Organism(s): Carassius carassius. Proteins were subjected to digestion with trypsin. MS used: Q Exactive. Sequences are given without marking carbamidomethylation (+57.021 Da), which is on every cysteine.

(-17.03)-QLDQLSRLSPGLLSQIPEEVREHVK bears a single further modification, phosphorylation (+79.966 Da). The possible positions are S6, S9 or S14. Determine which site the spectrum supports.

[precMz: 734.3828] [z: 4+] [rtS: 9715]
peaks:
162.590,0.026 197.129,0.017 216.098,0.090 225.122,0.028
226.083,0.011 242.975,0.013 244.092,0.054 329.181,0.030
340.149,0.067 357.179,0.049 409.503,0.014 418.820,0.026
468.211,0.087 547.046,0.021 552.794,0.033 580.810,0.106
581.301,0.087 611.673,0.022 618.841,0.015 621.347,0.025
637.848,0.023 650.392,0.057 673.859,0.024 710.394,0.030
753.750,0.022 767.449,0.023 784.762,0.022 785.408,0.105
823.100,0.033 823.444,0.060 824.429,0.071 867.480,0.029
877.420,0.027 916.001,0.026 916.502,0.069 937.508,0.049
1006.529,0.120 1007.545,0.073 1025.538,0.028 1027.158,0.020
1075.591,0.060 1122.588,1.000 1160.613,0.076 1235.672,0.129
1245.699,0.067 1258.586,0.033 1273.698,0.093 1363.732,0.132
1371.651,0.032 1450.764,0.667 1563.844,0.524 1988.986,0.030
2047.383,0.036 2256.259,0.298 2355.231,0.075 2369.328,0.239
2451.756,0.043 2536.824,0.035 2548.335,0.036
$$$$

b7+ at 824.429 and b8+ at 937.508 can be explained by S9 but not by S6. A modification at S9 accounts for b11+ at 1258.586, y12+ at 1450.764 and y13+ at 1563.844, whereas one at S14 does not. Modification site S9, peptide (-17.03)-QLDQLSRLS(+79.97)PGLLSQIPEEVREHVK.

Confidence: confident, 98%
Peak labels:
767.449,y6+
1025.538,y8+
1122.588,y9+
1235.672,y10+
1363.732,y11+
1450.764,y12+
1563.844,y13+
867.480,y15++
916.001,y16++
785.408,y20+++
823.100,y21+++
225.122,b2+
340.149,b3+
468.211,b4+
581.301,b5+
824.429,b7+
937.508,b8+
1258.586,b11+
1371.651,b12+
552.794,y9-H2O++
673.859,y11-NH3++
2256.259,y20-H3PO4+
2369.328,y21-H3PO4+
1006.529,b9-H3PO4+
1160.613,b11-H3PO4+
580.810,b11-H3PO4++
1273.698,b12-H3PO4+
197.129,a2+
216.098,internal-SQ
244.092,internal-DQ
329.181,internal-QLS
357.179,internal-LDQ